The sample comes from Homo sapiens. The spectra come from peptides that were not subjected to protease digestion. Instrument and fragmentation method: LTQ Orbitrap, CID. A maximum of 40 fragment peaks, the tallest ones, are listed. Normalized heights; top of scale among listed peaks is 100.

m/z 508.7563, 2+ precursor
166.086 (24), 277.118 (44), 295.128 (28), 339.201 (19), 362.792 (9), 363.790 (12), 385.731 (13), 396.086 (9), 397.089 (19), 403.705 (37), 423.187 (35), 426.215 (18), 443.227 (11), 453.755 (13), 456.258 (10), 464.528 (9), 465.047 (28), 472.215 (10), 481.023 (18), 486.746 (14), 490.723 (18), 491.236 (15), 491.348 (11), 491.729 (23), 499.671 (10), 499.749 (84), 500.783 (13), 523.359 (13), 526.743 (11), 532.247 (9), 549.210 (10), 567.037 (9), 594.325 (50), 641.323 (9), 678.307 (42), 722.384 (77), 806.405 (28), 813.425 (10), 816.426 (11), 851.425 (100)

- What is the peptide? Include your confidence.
  (-17.03)-QVKGPTQEF
Reliability: 98%

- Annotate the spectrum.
  166.086 is y(1) | 295.128 is y(2) | 423.187 is y(3) | 678.307 is y(6) | 806.405 is y(7) | 403.705 is y(7)++ | 339.201 is b(3) | 594.325 is b(6) | 722.384 is b(7) | 851.425 is b(8) | 426.215 is b(8)++ | 277.118 is y(2)-H2O | 499.749 is prec-H2O++

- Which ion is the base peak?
  The ion observed at m/z 851.425 is b(8). It represents the first 8 residues (QVKGPTQE), charge 1+.